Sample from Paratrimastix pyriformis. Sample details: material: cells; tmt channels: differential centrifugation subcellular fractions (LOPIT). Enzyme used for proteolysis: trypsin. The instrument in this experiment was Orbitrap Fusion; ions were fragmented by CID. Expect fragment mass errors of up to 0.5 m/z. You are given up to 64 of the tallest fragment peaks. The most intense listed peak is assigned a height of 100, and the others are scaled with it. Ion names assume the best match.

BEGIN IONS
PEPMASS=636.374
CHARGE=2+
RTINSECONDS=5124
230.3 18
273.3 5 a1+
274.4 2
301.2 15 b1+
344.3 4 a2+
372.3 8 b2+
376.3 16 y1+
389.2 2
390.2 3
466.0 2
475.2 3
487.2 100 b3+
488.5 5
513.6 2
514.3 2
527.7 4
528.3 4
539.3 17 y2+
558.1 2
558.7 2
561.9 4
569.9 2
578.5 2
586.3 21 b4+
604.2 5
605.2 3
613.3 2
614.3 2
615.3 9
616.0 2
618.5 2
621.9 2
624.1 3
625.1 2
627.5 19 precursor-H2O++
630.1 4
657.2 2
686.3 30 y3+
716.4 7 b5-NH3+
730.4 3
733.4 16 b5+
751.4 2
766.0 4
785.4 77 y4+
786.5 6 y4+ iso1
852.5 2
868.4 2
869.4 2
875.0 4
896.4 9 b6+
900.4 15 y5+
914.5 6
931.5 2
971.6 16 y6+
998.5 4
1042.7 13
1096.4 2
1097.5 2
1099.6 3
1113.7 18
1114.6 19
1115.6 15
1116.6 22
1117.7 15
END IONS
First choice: (tmt)-AADVFYK(tmt)
Reliability: 99%
Runners-up: -
PTMs: a TMT 6/10/11-plex tag on the N-terminus and a TMT 6/10/11-plex tag on K7; Formula: C55[13C]8H96N10[15N]2O15; Theoretical neutral mass: 1270.7327 Da; Intensity explained: 62%; Cleavages seen: 6 of 6; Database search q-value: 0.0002; Protein's organism: Paratrimastix pyriformis; Measured neutral mass: 1270.733 Da